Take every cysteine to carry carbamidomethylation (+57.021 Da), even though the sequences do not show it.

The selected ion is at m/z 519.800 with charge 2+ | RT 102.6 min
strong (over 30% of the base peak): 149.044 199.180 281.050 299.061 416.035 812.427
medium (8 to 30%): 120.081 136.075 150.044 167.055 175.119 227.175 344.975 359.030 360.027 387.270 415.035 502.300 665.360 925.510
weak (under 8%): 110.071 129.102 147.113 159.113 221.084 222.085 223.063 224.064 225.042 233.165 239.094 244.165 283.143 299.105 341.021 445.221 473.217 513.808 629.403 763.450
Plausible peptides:
1) ILFYDVLR (99%)
Modifications: none | Formula: C51H79N11O12 | Theoretical neutral mass: 1037.5910 Da | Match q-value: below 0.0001 | Measured neutral mass: 1037.585 Da | Order taken from the database: V6-L7
Peak identities:
- y6, 812.43
- a2, 199.18
- Imm-F, 120.08
- y5, 665.36
- b2, 227.18
- y7, 925.51
- y4, 502.30
- Imm-Y, 136.08
- y3, 387.27
- y1, 175.12

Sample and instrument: Species sampled: Cricetulus griseus. Experimental condition: strain: CHO-K1 (monoclonal antibody producing); material: cells; medium: SFM-II; treatment: temperature shift to 31 °C. The proteins had been digested by trypsin. Run on Orbitrap Eclipse, fragmented with HCD.